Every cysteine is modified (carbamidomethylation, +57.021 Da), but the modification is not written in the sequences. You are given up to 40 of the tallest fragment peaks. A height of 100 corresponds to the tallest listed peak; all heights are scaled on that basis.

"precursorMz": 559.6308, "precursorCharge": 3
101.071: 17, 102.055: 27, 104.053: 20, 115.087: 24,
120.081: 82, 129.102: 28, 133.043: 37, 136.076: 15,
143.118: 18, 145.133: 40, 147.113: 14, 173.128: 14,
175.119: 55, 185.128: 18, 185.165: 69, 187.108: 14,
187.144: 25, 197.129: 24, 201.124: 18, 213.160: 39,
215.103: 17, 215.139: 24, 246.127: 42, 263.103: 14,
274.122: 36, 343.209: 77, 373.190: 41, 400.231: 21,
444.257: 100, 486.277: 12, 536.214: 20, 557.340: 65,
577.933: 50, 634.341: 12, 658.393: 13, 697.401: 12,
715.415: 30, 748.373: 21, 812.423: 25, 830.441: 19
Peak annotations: 120.081 [imm F]; 133.043 [imm C(cam)]; 175.119 [y1]; 185.165 [a2]; 187.108 [int. DV-28]; 187.144 [int. TL-28]; 197.129 [int. TL-18]; 213.160 [b2]; 215.103 [int. DV]; 215.139 [int. TL]; 246.127 [int. LC-28]; 263.103 [int. FD]; 274.122 [int. LC]; 343.209 [y3]; 373.190 [b3]; 444.257 [y4]; 486.277 [b4]; 557.340 [y5]; 658.393 [y6]; 697.401 [y7-18]; 715.415 [y7]; 748.373 [b6]; 812.423 [y8-18]; 830.441 [y8]
Likeliest peptide: VLCLFDVDGTLTPAR - very high, 99%
Elemental formula: C74H121N19O23S; Mass error: +6.1 ppm; Bonds covered: 11 of 14; Protein match: Phosphomannomutase 1 (PMM1, Q92871); Protein's organism: Homo sapiens; Residues whose order the peaks leave open: V1-L2, F5-D6, P13-A14

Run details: The sample was sourced from Homo sapiens. The sample: material: breast tumour tissue (FFPE) spiked with super-SILAC mix. Proteolysis was carried out with trypsin. Precursors were fragmented using HCD.